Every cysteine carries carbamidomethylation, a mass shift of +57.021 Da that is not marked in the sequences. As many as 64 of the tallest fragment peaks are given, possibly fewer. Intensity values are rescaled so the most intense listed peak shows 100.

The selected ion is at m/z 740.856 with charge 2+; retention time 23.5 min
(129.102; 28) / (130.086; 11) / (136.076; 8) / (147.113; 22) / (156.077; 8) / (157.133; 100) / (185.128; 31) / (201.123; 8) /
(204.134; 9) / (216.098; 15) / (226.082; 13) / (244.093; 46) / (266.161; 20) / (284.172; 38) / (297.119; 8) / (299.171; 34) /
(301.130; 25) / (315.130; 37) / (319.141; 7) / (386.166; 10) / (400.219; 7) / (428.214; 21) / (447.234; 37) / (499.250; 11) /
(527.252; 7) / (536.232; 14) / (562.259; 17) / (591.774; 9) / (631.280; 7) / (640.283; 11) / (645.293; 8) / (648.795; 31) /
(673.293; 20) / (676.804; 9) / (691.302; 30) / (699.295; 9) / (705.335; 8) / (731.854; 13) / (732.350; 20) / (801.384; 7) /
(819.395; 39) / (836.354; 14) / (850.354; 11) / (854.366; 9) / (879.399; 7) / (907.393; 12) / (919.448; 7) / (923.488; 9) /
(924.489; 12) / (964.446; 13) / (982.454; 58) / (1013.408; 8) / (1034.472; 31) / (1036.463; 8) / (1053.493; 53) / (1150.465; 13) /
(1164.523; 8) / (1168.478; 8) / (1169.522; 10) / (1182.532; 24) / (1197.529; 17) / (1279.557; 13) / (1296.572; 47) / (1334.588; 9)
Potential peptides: {"AINEAYKEDYHK": "99%"}
Theoretical neutral mass: 1479.6994 Da; Share of listed intensity explained: 85%; Taxon: Homo sapiens; Neutral mass: 1479.697 Da
Marked peaks:
129.10: y1-H2O
130.09: y1-NH3
136.08: Y immonium
147.11: y1
157.13: a2
185.13: b2
216.10: int. NE-CO
226.08: int. NE-H2O
244.09: int. NE
266.16: y2-H2O
284.17: y2
297.12: int. NEA-H2O
299.17: b3
301.13: int. YH
315.13: int. NEA
400.22: a4
428.21: b4
447.23: y3
499.25: b5
527.25: y8++
536.23: int. YKED
562.26: y4
591.77: y9++
640.28: y10-NH3++
645.29: b6-NH3
648.80: y10++
673.29: y5-H2O
691.30: y5
705.34: y11++
731.85: parent-H2O++
732.35: parent-NH3++
801.38: y6-H2O
819.40: y6
919.45: b8
964.45: y7-H2O
982.45: y7
1034.47: b9
1036.46: y8-NH3
1053.49: y8
1164.52: y9-H2O
1182.53: y9
1197.53: b10
1279.56: y10-NH3
1296.57: y10
1334.59: b11

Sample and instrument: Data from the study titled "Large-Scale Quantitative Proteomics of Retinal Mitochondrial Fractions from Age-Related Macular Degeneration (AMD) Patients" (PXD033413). The sample was taken from Homo sapiens. Cleavage enzyme: trypsin. Acquired on Orbitrap Fusion Lumos.